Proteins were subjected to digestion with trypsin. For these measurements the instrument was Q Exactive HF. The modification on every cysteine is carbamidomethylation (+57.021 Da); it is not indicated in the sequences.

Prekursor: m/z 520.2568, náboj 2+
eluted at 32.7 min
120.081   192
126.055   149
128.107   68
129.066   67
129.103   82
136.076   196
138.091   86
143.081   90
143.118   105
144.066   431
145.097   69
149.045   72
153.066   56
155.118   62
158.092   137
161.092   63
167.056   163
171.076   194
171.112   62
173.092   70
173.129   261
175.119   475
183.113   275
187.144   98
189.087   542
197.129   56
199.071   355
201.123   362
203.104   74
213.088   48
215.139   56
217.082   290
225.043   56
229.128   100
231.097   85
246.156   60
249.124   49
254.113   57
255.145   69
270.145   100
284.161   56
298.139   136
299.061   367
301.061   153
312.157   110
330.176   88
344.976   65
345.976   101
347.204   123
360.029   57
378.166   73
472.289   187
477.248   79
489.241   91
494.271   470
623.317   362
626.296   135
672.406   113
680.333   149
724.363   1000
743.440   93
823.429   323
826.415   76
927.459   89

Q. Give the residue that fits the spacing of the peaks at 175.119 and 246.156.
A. Gap: 71.037 | Match: alanine (A) | Residue mass: 71.037

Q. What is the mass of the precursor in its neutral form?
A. 1038.499 Da, found by subtracting 1.00728 from the m/z and multiplying the difference by 2.

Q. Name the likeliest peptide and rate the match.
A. DTVTEFTAR, confident

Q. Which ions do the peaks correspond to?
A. 175.12 = y1; 246.16 = y2; 347.20 = y3; 494.27 = y4; 623.32 = y5; 312.16 = y5^2; 724.36 = y6; 823.43 = y7; 217.08 = b2; 158.09 = y1-17; 229.13 = y2-17; 330.18 = y3-17; 477.25 = y4-17; 199.07 = b2-18; 298.14 = b3-18; 189.09 = a2; 145.10 = int(TA-28); 173.09 = int(TA); 173.13 = int(TV-28); 183.11 = int(TV-18); 201.12 = int(TV); 203.10 = int(TE-28); 213.09 = int(TE-18); 231.10 = int(TE); 249.12 = int(FT); 378.17 = int(TEF); 120.08 = imm F